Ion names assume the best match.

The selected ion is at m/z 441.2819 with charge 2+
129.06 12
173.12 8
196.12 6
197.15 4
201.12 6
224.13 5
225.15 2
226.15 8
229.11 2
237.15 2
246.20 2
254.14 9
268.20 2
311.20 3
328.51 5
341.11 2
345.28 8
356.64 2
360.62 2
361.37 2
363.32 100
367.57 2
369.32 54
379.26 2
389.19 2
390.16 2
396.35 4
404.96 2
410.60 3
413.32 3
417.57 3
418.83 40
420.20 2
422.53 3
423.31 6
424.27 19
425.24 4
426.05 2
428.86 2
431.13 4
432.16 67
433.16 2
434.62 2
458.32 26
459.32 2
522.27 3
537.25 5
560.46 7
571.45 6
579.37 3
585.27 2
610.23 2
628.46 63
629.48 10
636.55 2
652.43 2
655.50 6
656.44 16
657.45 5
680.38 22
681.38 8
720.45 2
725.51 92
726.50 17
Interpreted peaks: y2 +AR = 246.20 | y3 +V = 345.28 | y4 +I = 458.32 | y5 +I = 571.45 | y6 +G = 628.46 | y7 +P = 725.51 | y7²⁺ = 363.32 | b2 +(+57.02)-VP = 254.14 | b3 +G = 311.20 | b4 +I = 424.27 | a1 = 129.06 | a2 = 226.15 | precursor-H2O²⁺ = 432.16 | b4 13C = 425.24 | y4 13C = 459.32 | y6 13C = 629.48 | y7 13C = 726.50
Peptide candidates:
1. (+57.02)-VPGIIVAR [80%]

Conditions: The sample is from Mycobacterium tuberculosis variant bovis BCG. The proteomes of membrane vesicles (extracellular vesicles) from Mycobacterium bovis BCG were compared between two culture conditions: static culture in Sauton's medium, used for vaccine production, and planktonic culture in Mueller-Hinton II broth. Two samples came from each condition. Experimental condition: strain: BCG; material: membrane vesicles; extract: SDS-PAGE in-gel tryptic digest. The peptides result from digestion with trypsin. The peptides were measured on LTQ Orbitrap Velos Pro. The fragment scans are low resolution (about ±0.5 m/z).